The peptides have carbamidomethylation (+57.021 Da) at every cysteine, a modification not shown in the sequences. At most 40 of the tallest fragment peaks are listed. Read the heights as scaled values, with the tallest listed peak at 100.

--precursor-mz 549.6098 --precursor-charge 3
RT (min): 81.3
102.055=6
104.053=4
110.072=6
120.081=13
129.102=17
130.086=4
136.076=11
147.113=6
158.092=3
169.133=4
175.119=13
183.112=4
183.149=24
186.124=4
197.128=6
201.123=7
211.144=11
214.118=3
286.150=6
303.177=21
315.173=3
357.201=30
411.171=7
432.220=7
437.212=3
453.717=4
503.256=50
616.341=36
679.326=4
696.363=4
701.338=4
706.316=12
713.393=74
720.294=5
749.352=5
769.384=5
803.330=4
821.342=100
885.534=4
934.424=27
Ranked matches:
- TGREFDDLPLAEQR: confident, 99%
Chemical formula: C70H111N21O25
Mass error: +1.0 ppm
Protein: Sarcoplasmic/endoplasmic reticulum calcium ATPase 1 (Atp2a1, Q8R429)
Residues: 654-667
Taxon: Mus musculus
Precursor neutral mass: 1645.808 Da
Cleavage: one end was not made by the enzyme
Order not shown by the fragments: T1-R3, E4-D6
Peak annotations:
102.055=6 imm E
104.053=4 unassigned
110.072=6 unassigned
120.081=13 imm F
129.102=17 unassigned
130.086=4 unassigned
136.076=11 unassigned
147.113=6 unassigned
158.092=3 b3^2+
169.133=4 unassigned
175.119=13 y1
183.112=4 unassigned
183.149=24 int LP-CO
186.124=4 unassigned
197.128=6 unassigned
201.123=7 unassigned
211.144=11 int LP
214.118=3 unassigned
286.150=6 y2-NH3
303.177=21 y2
315.173=3 b3
357.201=30 y6^2+
411.171=7 b7^2+
432.220=7 y3
437.212=3 unassigned
453.717=4 unassigned
503.256=50 y4
616.341=36 y5
679.326=4 unassigned
696.363=4 y6-NH3
701.338=4 unassigned
706.316=12 b6
713.393=74 y6
720.294=5 unassigned
749.352=5 unassigned
769.384=5 unassigned
803.330=4 b7-H2O
821.342=100 b7
885.534=4 unassigned
934.424=27 b8

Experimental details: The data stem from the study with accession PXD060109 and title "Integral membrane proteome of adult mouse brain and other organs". Sample species: Mus musculus. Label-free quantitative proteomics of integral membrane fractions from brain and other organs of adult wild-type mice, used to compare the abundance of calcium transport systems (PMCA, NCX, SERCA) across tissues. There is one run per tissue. Peptides were generated by digestion with trypsin.